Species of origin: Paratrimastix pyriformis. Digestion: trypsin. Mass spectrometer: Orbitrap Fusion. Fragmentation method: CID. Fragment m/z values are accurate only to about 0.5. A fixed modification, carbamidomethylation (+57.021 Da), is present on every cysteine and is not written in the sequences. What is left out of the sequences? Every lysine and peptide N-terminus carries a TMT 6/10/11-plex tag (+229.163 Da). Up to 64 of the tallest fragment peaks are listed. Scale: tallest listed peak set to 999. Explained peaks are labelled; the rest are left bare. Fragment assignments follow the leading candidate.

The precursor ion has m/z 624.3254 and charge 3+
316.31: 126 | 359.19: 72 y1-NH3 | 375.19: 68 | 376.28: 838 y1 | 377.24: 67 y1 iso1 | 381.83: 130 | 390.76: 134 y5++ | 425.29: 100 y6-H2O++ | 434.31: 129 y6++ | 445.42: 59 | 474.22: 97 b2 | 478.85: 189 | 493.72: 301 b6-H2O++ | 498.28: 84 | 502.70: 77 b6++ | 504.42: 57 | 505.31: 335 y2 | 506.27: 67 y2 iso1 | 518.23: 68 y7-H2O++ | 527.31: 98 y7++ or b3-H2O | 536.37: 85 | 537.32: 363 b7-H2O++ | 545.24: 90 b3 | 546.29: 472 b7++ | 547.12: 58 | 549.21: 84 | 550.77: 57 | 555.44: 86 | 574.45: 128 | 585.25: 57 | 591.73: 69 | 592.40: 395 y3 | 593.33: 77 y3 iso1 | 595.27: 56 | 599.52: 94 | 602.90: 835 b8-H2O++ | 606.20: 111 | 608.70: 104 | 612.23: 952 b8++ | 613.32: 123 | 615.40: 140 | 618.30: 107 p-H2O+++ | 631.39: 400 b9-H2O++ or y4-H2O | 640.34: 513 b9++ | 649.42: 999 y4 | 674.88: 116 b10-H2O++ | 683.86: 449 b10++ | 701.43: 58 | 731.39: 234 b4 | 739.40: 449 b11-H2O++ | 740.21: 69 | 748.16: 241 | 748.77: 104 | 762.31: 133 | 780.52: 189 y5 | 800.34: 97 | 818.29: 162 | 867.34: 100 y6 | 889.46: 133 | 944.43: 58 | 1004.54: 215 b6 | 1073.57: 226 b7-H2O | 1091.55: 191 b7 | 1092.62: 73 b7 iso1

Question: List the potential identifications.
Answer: LMAWSWSMGSEK
Est. probability: 99%

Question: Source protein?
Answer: Alpha amylase (PAPYR_4149, A0ABQ8UMR9), residues 431 to 442.

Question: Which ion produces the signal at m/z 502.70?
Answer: The signal at m/z 502.70 is annotated b6++: the first 6 residues (LMAWSW), charge 2+.

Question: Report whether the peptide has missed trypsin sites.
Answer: None.

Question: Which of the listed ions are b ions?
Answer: b2, b3, b4, b6, b7, b8, b9 and b10.